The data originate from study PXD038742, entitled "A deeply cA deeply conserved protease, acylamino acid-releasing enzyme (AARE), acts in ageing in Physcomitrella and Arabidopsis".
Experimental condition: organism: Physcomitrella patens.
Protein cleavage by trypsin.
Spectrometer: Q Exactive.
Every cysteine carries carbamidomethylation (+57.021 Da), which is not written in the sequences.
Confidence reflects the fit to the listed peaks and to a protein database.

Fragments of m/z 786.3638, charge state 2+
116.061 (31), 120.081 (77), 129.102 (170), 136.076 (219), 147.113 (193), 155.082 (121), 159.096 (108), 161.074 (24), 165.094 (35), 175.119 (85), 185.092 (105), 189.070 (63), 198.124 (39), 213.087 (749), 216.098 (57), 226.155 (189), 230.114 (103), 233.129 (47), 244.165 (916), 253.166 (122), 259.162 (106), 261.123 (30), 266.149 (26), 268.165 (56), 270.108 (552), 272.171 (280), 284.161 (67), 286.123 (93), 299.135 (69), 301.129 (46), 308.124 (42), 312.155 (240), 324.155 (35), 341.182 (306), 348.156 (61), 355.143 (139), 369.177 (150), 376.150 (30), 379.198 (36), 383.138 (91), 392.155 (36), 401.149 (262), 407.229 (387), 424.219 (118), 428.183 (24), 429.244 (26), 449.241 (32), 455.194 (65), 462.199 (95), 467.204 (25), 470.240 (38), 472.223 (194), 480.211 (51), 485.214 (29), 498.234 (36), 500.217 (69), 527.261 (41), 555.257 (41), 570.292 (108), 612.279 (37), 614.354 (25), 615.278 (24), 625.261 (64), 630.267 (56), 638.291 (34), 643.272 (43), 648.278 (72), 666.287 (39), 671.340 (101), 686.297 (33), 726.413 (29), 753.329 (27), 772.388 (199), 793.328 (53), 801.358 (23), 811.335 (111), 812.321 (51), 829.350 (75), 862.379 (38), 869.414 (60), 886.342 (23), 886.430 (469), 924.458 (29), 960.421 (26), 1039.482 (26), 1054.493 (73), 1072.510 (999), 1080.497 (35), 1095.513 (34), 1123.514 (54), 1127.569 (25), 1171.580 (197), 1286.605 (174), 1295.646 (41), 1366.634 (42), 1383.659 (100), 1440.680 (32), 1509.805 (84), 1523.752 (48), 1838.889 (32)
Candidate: MGPDVWNTTYYPK (confidence 99%)
Theoretical neutral mass: 1570.7126 Da; Precursor mass error: +0.3 ppm; Intensity explained: 68%; Order not fixed by the main ion series: none
Annotated peaks: y1 = 147.113, y2 = 244.165, y3 = 407.229, y4 = 570.292, y5 = 671.340, y6 = 772.388, y7 = 886.430, y8 = 1072.510, y9 = 1171.580, y10 = 1286.605, y11 = 1383.659, y12 = 1440.680, b2 = 189.070, b3 = 286.123, b4 = 401.149, b5 = 500.217, b6 = 686.297, y1-H2O = 129.102, y2-H2O = 226.155, y8-H2O = 1054.493, y11-NH3 = 1366.634, b4-H2O = 383.138, a2 = 161.074, a5 = 472.223, int(GP) = 155.082, int(PD-CO) = 185.092, int(PD) = 213.087, int(NT) = 216.098, int(YP-CO) = 233.129, int(YP) = 261.123, int(GPD) = 270.108, int(WN) = 301.129, int(PDV) = 312.155, int(GPDV) = 369.177, int(TYY) = 428.183, int(NTTY) = 480.211, int(PDVW) = 498.234, int(PDVWN) = 612.279, Imm-Y = 136.076